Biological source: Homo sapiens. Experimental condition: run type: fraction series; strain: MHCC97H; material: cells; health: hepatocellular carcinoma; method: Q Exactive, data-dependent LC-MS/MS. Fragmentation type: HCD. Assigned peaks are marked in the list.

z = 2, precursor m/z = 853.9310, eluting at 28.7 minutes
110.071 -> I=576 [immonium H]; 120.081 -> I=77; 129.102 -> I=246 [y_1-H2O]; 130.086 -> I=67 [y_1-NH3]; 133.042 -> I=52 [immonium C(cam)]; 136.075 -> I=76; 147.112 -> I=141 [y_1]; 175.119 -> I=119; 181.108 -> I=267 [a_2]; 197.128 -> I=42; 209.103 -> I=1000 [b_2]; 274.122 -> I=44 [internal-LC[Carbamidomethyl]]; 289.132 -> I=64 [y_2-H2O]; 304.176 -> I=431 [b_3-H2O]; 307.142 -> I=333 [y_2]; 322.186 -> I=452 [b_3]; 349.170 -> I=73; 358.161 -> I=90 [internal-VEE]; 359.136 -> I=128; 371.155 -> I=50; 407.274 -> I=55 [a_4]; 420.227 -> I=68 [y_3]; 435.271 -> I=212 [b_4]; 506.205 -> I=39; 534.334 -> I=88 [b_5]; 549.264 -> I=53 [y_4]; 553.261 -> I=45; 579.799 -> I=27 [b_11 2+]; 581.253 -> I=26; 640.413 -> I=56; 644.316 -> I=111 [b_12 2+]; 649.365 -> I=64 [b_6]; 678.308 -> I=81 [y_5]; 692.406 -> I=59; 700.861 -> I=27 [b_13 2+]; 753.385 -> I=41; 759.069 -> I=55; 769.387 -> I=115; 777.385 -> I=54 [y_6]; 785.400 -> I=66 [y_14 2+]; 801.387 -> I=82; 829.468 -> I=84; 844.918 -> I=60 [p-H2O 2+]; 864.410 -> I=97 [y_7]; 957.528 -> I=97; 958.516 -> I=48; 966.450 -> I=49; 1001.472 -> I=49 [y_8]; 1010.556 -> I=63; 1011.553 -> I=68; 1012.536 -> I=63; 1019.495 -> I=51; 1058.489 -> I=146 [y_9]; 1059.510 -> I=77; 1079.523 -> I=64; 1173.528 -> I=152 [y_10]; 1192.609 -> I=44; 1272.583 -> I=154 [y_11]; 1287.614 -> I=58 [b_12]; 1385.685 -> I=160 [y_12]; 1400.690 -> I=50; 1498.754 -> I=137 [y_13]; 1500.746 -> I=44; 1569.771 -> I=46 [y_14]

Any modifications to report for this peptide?
Yes. To be listed: carbamidomethylation on C14.

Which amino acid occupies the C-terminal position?
Lysine (K).

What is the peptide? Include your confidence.
HAIIVDGHSVEELC[Carbamidomethyl]K - confident, 99%

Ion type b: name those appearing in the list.
b2, b3, b4, b5, b6, b11, b12 and b13.

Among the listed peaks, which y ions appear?
y1, y2, y3, y4, y5, y6, y7, y8, y9, y10, y11, y12, y13 and y14.